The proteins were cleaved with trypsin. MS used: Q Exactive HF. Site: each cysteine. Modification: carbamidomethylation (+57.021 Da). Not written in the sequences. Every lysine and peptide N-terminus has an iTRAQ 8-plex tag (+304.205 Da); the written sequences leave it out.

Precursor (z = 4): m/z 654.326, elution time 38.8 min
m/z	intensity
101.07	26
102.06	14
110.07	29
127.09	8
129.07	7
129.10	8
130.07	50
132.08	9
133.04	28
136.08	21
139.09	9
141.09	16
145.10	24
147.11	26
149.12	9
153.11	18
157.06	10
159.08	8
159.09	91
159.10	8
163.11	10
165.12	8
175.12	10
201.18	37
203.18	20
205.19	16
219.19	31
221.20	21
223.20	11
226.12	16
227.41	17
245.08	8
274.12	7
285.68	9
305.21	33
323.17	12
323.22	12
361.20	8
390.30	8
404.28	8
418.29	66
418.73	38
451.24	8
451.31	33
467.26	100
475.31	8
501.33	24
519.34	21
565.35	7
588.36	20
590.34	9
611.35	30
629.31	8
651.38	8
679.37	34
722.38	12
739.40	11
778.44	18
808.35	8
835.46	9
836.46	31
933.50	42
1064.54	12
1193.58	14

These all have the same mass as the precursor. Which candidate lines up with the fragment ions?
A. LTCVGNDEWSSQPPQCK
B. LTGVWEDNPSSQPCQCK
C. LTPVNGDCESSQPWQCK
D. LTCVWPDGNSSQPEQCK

Final answer: A, LTCVGNDEWSSQPPQCK. Counting the matched b and y ions gives 14 for A, 5 for B, 5 for C and 7 for D.

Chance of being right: 99%
Assignments:
Imm-Q	101.07
Imm-E	102.06
Imm-C(cam)	133.04
Imm-W	159.09
int. QP	226.12
int. DE	245.08
int. QPP	323.17
a1	390.30
b1	418.29
y4^2	418.73
y1	451.31
y5^2	467.26
b2-18	501.33
b2	519.34
y2	611.35
a3	651.38
b3	679.37
y3-17	722.38
y3	739.40
b4	778.44
b5	835.46
y4	836.46
y5	933.50
b7	1064.54
b8	1193.58